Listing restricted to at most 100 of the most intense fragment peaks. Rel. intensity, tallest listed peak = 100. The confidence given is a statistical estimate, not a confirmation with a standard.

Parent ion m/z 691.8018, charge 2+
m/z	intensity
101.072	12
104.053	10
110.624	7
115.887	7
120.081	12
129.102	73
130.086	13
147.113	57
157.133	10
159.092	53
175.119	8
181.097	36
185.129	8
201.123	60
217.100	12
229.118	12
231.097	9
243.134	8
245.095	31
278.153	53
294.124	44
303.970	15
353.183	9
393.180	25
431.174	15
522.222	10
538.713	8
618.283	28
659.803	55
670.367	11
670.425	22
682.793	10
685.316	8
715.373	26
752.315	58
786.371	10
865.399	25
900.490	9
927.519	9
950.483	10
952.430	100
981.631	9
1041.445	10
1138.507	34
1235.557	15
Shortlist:
- M[+15.9949]PWSITEEDMK [0.99]
Modifications: oxidation on M1 | Formula: C59H91N13O21S2 | Calculated monoisotopic mass: 1381.5894 Da | Explained intensity: 74% | Cleavages seen: 9 of 10 | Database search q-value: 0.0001 | Source protein: Exosome complex exonuclease RRP44 (Dis3, Q9CSH3) | Organism: Mus musculus | Observed mass: 1381.589 Da
Fragment assignments: 104.05 imm. M, 129.10 y1-H2O, 130.09 y1-NH3, 147.11 y1, 159.09 imm. W, 181.10 b2-CH4SO, 201.12 int. SI, 217.10 a2, 231.10 int. TE, 245.10 b2, 278.15 y2, 393.18 y3, 431.17 b3, 522.22 y4, 618.28 y10²⁺, 659.80 parent-CH4SO²⁺, 682.79 parent-H2O²⁺, 752.32 y6, 865.40 y7, 952.43 y8, 1041.45 b9-CH4SO, 1138.51 y9, 1235.56 y10

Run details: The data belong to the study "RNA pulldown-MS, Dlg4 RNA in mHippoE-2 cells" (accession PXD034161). The biological source of the sample is Mus musculus. Recorded for this sample: strain: mHippoE-2; material: hippocampal cell line lysate; extract: RNA pulldown, streptavidin-agarose, biotin elution. Digestion was done with trypsin. Mass spectrometer: Q Exactive HF.